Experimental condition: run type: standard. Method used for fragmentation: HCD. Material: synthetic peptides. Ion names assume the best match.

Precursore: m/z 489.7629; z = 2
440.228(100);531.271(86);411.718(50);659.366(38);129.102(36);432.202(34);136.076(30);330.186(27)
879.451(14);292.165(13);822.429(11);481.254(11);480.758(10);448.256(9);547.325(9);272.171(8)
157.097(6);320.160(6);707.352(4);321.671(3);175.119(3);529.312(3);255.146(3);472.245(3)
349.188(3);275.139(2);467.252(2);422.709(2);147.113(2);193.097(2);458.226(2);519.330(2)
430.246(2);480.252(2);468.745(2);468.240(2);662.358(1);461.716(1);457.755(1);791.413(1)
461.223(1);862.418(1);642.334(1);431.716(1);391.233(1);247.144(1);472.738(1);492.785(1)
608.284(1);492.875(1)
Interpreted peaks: 175.119 y1 | 272.171 y2 | 432.202 y3 | 531.271 y4 | 659.366 y5 | 330.186 y5^2+ | 822.429 y6 | 411.718 y6^2+ | 879.451 y7 | 440.228 y7^2+ | 157.097 b2 | 320.160 b3 | 448.256 b4 | 547.325 b5 | 707.352 b6 | 255.146 y2-NH3 | 642.334 y5-NH3 | 321.671 y5-NH3^2+ | 862.418 y7-NH3 | 431.716 y7-NH3^2+ | 430.246 b4-H2O | 529.312 b5-H2O | 129.102 a2 | 292.165 a3 | 519.330 a5 | 480.758 parent-H2O^2+ | 481.254 parent-NH3^2+ | 349.188 int. GYK | 391.233 int. YKV | 136.076 imm Y
Candidate sequences: {"VGYKVC(cam)PR": "confident, 99%"}
PTMs: carbamidomethylation on C6; Elemental formula: C43H71N13O11S; Explained intensity: 94%; Bonds covered: 7 of 7; Measured neutral mass: 977.511 Da; Residues whose order the peaks leave open: none